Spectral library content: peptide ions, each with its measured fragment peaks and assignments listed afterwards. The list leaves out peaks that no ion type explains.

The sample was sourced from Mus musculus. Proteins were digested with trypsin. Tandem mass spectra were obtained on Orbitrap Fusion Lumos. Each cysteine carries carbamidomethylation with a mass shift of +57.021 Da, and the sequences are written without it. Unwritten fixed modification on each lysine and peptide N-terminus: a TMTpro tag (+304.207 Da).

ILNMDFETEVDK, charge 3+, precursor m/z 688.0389
m=120.080;h=71 [F immonium]
m=203.102;h=5 [ET-CO internal]
m=213.087;h=13 [ET-H2O internal]
m=228.134;h=5 [LN internal]
m=231.097;h=13 [ET internal]
m=247.074;h=8 [MD internal]
m=249.122;h=4 [FE-CO internal]
m=277.118;h=7 [FE internal]
m=305.214;h=34 [cleaved tag]
m=361.115;h=4 [NMD internal]
m=390.304;h=14 [a1]
m=418.298;h=59 [b1]
m=451.320;h=73 [y1]
m=531.382;h=43 [b2]
m=548.339;h=4 [y2-H2O]
m=566.346;h=59 [y2]
m=617.434;h=5 [a3]
m=645.425;h=55 [b3]
m=665.415;h=33 [y3]
m=776.461;h=10 [b4]
m=794.456;h=9 [y4]
m=874.467;h=6 [b5-NH3]
m=891.492;h=100 [b5]
m=895.503;h=8 [y5]
m=1010.565;h=4 [a6]
m=1038.561;h=16 [b6]
m=1167.604;h=4 [b7]
m=1250.639;h=4 [b8-H2O]
Conf.: confident, 99%

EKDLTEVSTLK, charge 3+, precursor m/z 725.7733
m=305.214;h=19 [cleaved tag]
m=406.261;h=3 [a1]
m=434.256;h=6 [b1]
m=451.319;h=39 [y1]
m=491.296;h=9 [b3^2+]
m=564.403;h=12 [y2]
m=589.360;h=2 [b5-H2O^2+]
m=598.361;h=4 [b5^2+]
m=647.440;h=2 [y3-H2O]
m=665.451;h=4 [y3]
m=712.417;h=5 [b7^2+]
m=752.483;h=13 [y4]
m=755.931;h=4 [b8^2+]
m=797.450;h=2 [b9-H2O^2+]
m=851.554;h=3 [y5]
m=981.585;h=5 [b3]
m=1081.641;h=3 [y7]
m=1094.671;h=5 [b4]
m=1194.720;h=4 [y8]
m=1292.714;h=100 [y9-NH3]
m=1593.895;h=2 [b9-H2O]
Conf.: confident, 99%

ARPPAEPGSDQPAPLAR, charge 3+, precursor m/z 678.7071
m=112.087;h=12 [R-NH3 immonium]
m=157.108;h=8 [y1-H2O]
m=158.092;h=14 [y1-NH3]
m=175.119;h=100 [y1]
m=229.128;h=7 [y2-NH3]
m=266.150;h=12 [PPA internal]
m=282.181;h=12 [APL internal]
m=305.214;h=59 [cleaved tag]
m=306.692;h=34 [b3-NH3^2+]
m=357.140;h=16 [PGSD internal]
m=395.193;h=19 [PPAE internal]
m=439.266;h=25 [y4-NH3]
m=456.292;h=25 [y4]
m=463.773;h=15 [b6^2+]
m=485.198;h=7 [PGSDQ internal]
m=515.326;h=29 [b2-NH3]
m=624.383;h=39 [y6]
m=641.839;h=48 [b10^2+]
m=705.867;h=35 [b11^2+]
m=735.415;h=31 [y7-NH3]
m=751.881;h=11 [y15^2+]
m=752.440;h=61 [y7]
m=754.394;h=8 [b12^2+]
m=789.913;h=14 [b13^2+]
m=898.544;h=8 [a6]
m=909.513;h=9 [b6-NH3]
m=926.536;h=8 [b6]
m=1011.520;h=8 [y10]
m=1108.572;h=73 [y11]
m=1282.667;h=14 [b10]
m=1405.706;h=11 [y14]
m=1502.758;h=39 [y15]
Conf.: confident, 99%

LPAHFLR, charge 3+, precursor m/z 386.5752
m=110.071;h=100 [H immonium]
m=120.081;h=16 [F immonium]
m=158.092;h=10 [y1-NH3]
m=175.119;h=44 [y1]
m=209.103;h=10 [AH internal]
m=257.139;h=12 [HF-CO internal]
m=271.176;h=13 [y2-NH3]
m=285.132;h=25 [HF internal]
m=286.669;h=11 [y4^2+]
m=288.203;h=15 [y2]
m=305.214;h=41 [cleaved tag]
m=306.156;h=6 [PAH internal]
m=356.171;h=7 [AHF internal]
m=390.303;h=31 [a1]
m=418.244;h=6 [y3-NH3]
m=418.298;h=90 [b1]
m=435.271;h=45 [y3]
m=453.224;h=4 [PAHF internal]
m=515.351;h=5 [b2]
m=555.303;h=5 [y4-NH3]
m=558.393;h=6 [a3]
m=572.330;h=20 [y4]
m=586.388;h=12 [b3]
m=643.366;h=16 [y5]
m=740.419;h=21 [y6]
Conf.: confident, 99%